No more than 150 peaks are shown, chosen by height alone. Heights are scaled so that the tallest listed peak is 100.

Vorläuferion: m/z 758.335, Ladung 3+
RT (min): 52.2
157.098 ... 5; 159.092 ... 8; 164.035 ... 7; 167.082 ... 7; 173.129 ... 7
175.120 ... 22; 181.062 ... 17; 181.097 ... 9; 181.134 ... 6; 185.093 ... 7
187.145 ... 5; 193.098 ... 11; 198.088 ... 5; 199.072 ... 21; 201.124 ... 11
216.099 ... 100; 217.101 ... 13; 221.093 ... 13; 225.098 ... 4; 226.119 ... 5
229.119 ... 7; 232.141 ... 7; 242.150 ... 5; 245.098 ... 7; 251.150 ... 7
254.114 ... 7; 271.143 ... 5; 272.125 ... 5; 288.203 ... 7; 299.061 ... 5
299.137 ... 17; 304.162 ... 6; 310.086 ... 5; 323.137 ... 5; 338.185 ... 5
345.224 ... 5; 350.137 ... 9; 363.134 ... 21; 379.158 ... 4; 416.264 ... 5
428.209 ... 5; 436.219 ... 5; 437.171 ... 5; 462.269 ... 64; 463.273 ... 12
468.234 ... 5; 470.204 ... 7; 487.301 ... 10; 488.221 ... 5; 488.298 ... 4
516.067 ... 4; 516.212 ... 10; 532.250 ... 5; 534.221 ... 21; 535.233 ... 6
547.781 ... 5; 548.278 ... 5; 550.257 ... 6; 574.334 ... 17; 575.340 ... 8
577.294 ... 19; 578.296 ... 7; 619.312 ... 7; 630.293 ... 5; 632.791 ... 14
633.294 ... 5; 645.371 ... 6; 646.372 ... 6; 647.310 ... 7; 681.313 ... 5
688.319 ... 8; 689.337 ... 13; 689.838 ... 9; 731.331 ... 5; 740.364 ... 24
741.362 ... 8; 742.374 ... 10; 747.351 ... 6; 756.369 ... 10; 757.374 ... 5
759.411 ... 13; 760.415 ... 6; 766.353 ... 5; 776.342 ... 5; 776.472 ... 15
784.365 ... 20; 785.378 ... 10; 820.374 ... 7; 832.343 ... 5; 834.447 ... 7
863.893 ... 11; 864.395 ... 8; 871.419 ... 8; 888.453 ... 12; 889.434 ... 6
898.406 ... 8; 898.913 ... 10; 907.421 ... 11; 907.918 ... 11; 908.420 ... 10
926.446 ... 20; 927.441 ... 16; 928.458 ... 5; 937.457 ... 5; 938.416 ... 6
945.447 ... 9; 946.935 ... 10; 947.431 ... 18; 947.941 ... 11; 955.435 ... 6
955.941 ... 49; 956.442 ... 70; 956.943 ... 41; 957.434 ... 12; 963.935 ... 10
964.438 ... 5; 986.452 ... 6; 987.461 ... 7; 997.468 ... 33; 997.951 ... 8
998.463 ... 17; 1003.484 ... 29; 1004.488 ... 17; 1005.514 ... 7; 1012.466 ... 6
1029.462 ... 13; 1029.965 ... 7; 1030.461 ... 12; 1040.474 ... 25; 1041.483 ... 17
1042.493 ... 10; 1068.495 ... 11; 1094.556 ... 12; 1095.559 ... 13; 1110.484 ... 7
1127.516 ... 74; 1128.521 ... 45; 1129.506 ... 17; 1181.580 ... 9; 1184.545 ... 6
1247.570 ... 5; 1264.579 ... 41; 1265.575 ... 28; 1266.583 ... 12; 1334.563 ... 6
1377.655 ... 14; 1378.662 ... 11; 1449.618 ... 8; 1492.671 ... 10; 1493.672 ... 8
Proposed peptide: SQM(ox)PSSFDLHSNWYDSSLR
Probability: 99%
PTMs: oxidation on M3 | Chemical formula: C98H141N27O34S | Matched intensity: 63% | Backbone bonds with an ion: 16 of 18 | Precursor neutral mass: 2271.983 Da | Order taken from the database: S1-Q2
Ion assignments:
  175.120 y1
  288.203 y2
  462.269 y4
  577.294 y5
  740.364 y6
  926.446 y7
  1040.474 y8
  1127.516 y9
  1264.579 y10
  632.791 y10²⁺
  1377.655 y11
  689.337 y11²⁺
  1492.671 y12
  820.374 y13²⁺
  863.893 y14²⁺
  907.421 y15²⁺
  955.941 y16²⁺
  1029.462 y17²⁺
  216.099 b2
  363.134 b3
  1110.484 y9-NH3
  1247.570 y10-NH3
  898.406 y15-H2O²⁺
  898.913 y15-NH3²⁺
  946.935 y16-H2O²⁺
  947.431 y16-NH3²⁺
  198.088 b2-H2O
  199.072 b2-NH3
  299.137 b3-CH4SO
  157.098 int(PS-CO)
  167.082 int(PS-H2O)
  173.129 int(SL-CO)
  185.093 int(PS)
  201.124 int(SL)
  217.101 int(M(ox)P-CO)
  225.098 int(HS)
  229.119 int(DL)
  245.098 int(M(ox)P)
  251.150 int(LH)
  254.114 int(PSS-H2O)
  272.125 int(PSS)
  338.185 int(LHS)
  350.137 int(SFD)
  437.171 int(SSFD)
  534.221 int(PSSFD)
  647.310 int(PSSFDL)
  159.092 imm. W
  463.273 y4 isotope
  578.296 y5 isotope
  633.294 y10²⁺ isotope
  689.838 y11²⁺ isotope
  741.362 y6 isotope
  864.395 y14²⁺ isotope
  907.918 y15²⁺ isotope
  908.420 y15²⁺ 2nd isotope
  927.441 y7 isotope
  947.941 y16-NH3²⁺ isotope
  956.442 y16²⁺ isotope
  956.943 y16²⁺ 2nd isotope
  1029.965 y17²⁺ isotope
  1030.461 y17²⁺ 2nd isotope
  1041.483 y8 isotope
  1042.493 y8 2nd isotope
  1128.521 y9 isotope
  1265.575 y10 isotope
  1266.583 y10 2nd isotope
  1378.662 y11 isotope
  1493.672 y12 isotope

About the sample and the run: Conditions of this sample: organism: Arabidopsis thaliana; strain: Columbia; material: submerged culture medium; genotype: wild type; medium: B5 liquid medium with 1% sucrose; extract: Lys-C/trypsin digest. Digestion was done with trypsin. Fragmentation by HCD; spectra measured on Q Exactive.